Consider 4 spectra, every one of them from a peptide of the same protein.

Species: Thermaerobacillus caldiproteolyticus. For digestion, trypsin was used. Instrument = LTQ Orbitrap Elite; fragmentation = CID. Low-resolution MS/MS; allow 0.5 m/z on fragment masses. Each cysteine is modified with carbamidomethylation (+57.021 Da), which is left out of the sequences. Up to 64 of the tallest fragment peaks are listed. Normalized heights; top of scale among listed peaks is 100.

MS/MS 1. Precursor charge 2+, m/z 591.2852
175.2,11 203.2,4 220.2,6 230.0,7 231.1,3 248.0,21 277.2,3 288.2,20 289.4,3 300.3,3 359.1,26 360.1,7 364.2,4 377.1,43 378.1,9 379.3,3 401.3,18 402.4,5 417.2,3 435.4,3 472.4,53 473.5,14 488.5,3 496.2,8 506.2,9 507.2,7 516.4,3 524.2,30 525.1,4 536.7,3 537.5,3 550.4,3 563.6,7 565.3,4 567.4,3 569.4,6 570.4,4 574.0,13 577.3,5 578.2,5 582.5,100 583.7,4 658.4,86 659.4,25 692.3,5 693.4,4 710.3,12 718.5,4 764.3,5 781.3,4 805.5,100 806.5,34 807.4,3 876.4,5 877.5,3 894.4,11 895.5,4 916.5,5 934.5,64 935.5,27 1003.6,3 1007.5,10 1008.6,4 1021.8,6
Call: CSEFADALIR
Match probability: 99%
Fragment annotation: 175.2 (y1), 220.2 (a2), 248.0 (b2), 288.2 (y2), 359.1 (b3-H2O), 377.1 (b3), 378.1 (b3 isotope), 401.3 (y3), 402.4 (y3 isotope), 472.4 (y4), 473.5 (y4 isotope), 496.2 (a4), 506.2 (b4-H2O), 524.2 (b4), 525.1 (b4 isotope), 569.4 (y5-H2O), 577.3 (b5-H2O), 582.5 (precursor-H2O++), 658.4 (y6), 659.4 (y6 isotope), 692.3 (b6-H2O), 710.3 (b6), 781.3 (b7), 805.5 (y7), 806.5 (y7 isotope), 876.4 (b8-H2O), 877.5 (b8-H2O isotope), 894.4 (b8), 895.5 (b8 isotope), 916.5 (y8-H2O), 934.5 (y8), 935.5 (y8 isotope), 1003.6 (y9-H2O), 1007.5 (b9), 1008.6 (b9 isotope)

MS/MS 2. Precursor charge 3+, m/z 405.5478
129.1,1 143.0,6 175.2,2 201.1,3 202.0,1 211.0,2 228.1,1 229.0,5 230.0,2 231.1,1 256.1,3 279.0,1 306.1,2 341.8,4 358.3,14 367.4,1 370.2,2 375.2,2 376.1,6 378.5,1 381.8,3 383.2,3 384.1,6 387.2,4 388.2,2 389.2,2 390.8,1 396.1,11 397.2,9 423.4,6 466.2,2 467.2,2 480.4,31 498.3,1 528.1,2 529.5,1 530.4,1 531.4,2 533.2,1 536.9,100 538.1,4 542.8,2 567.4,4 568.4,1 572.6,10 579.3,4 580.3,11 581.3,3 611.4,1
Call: AAINYAIEHGR
Match probability: 99%
Fragment annotation: 143.0 (b2), 256.1 (b3), 306.1 (y5++), 341.8 (y6++), 358.3 (y9+++), 423.4 (y7++), 480.4 (y8++), 536.9 (y9++), 572.6 (y10++)

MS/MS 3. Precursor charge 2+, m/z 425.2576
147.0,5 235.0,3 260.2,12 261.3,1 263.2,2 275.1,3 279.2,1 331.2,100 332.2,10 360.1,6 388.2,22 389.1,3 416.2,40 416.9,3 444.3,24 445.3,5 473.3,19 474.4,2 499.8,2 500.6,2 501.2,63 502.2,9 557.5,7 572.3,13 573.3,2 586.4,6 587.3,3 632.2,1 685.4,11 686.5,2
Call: EYIIAIK
Match probability: 99%
Fragment annotation: 147.0 (y1), 260.2 (y2), 275.1 (b2-H2O), 331.2 (y3), 388.2 (b3-H2O), 416.2 (precursor-H2O++), 444.3 (y4), 445.3 (y4 isotope), 501.2 (b4-H2O), 502.2 (b4-H2O isotope), 557.5 (y5), 572.3 (b5-H2O), 685.4 (b6-H2O), 686.5 (b6-H2O isotope)

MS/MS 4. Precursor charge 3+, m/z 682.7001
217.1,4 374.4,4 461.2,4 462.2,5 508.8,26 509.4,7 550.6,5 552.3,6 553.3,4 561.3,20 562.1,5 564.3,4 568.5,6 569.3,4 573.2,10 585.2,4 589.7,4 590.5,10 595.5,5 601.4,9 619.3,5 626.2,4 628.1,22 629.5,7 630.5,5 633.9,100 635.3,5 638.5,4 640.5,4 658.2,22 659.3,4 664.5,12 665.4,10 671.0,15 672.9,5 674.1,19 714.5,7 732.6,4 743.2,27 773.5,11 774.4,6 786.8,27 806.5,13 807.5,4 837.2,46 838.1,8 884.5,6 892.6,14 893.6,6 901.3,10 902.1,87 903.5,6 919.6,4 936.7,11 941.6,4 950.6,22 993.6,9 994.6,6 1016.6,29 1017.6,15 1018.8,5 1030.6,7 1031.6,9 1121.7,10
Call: FPETSGIGIKPISEEGTKR
Match probability: 99%
Fragment annotation: 217.1 (a2), 374.4 (b3), 461.2 (y4), 508.8 (y9++), 573.2 (y10++ or y5-NH3), 590.5 (y5), 601.4 (b6-H2O or y17+++), 619.3 (b6), 629.5 (y11++), 633.9 (y18+++), 658.2 (y12++), 664.5 (b13++), 732.6 (b7), 743.2 (y14++), 786.8 (y15++), 806.5 (y7), 807.5 (y7 isotope), 837.2 (y16++), 884.5 (b9-H2O), 892.6 (y17-H2O++), 919.6 (y8), 936.7 (b18++), 1016.6 (y9), 1017.6 (y9 isotope), 1030.6 (b10)

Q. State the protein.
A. Isocitrate dehydrogenase [NADP] (HNR31_000536, A0A7V9Z4B3).

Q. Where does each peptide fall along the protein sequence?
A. EYIIAIK (85-91), FPETSGIGIKPISEEGTKR (181-199), AAINYAIEHGR (203-213), CSEFADALIR (411-420).

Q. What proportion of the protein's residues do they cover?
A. In residues: 47 of 424, or 11%.